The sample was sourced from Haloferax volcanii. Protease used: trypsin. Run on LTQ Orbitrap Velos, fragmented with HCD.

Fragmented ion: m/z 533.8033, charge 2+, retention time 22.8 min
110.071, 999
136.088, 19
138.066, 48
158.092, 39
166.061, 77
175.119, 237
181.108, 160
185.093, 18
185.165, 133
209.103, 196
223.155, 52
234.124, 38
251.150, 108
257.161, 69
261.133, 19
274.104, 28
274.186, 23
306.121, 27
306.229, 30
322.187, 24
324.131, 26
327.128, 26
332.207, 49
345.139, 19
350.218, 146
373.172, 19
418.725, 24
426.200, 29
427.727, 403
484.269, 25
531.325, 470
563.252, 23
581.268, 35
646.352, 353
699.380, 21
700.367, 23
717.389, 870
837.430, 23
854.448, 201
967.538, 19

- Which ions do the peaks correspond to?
  - y1 +R, 175.119
- y2 +V, 274.186
- y5 +GTV, 531.325
- y6 +D, 646.352
- y7 +A, 717.389
- y8 +H, 854.448
- y8^2, 427.727
- y9 +L, 967.538
- y9^2, 484.269
- b3 +VLH, 350.218
- y1-17, 158.092
- y2-17, 257.161
- y7-18, 699.380
- y7-17, 700.367
- y8-18^2, 418.725
- b3-18, 332.207
- a2, 185.165
- internal-HA-28, 181.108
- internal-HA, 209.103
- internal-LH-28, 223.155
- internal-LH, 251.150
- internal-DGT, 274.104
- internal-LHA, 322.187
- internal-HAD, 324.131
- internal-ADGT, 345.139
- internal-DGTV, 373.172
- imm(H), 110.071

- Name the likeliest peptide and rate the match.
  VLHADGTVVR
Confidence: 0.99

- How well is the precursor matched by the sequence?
  Compared with the calculated m/z (533.8038), the error amounts to -1.0 ppm.

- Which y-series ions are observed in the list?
  y1, y2, y5, y6, y7, y8 and y9.

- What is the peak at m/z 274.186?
  m/z 274.186 = y2; the last 2 residues (VR), charge 1+.

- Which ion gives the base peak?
  m/z 110.071, ion imm(H), the immonium ion of histidine.